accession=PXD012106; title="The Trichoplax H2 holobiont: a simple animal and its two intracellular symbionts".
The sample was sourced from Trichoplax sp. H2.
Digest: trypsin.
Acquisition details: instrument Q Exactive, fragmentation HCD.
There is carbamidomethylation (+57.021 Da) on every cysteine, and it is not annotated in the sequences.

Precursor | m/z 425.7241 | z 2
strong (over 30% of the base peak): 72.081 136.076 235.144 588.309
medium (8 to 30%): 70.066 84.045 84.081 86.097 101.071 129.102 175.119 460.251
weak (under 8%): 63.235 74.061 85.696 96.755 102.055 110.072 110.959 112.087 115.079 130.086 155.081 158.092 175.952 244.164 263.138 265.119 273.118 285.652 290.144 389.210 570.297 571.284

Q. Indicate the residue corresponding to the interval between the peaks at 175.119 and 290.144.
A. Here the gap is 115.025, a match for aspartate (D) with its residue mass of 115.027.

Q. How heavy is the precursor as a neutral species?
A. 849.434 Da, i.e. (m/z − 1.00728) × 2.

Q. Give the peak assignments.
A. 175.119 is y1 +R | 290.144 is y2 +D | 389.210 is y3 +V | 460.251 is y4 +A | 588.309 is y5 +Q | 263.138 is b2 +YV | 158.092 is y1-NH3 | 273.118 is y2-NH3 | 570.297 is y5-H2O | 571.284 is y5-NH3 | 285.652 is y5-H2O^2 | 235.144 is a2 | 72.081 is imm V | 84.045 is imm Q-NH3 | 101.071 is imm Q | 112.087 is imm R-NH3 | 136.076 is imm Y

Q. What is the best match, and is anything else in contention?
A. YVQAVDR
ID confidence: 99%
Alternative assignments: none found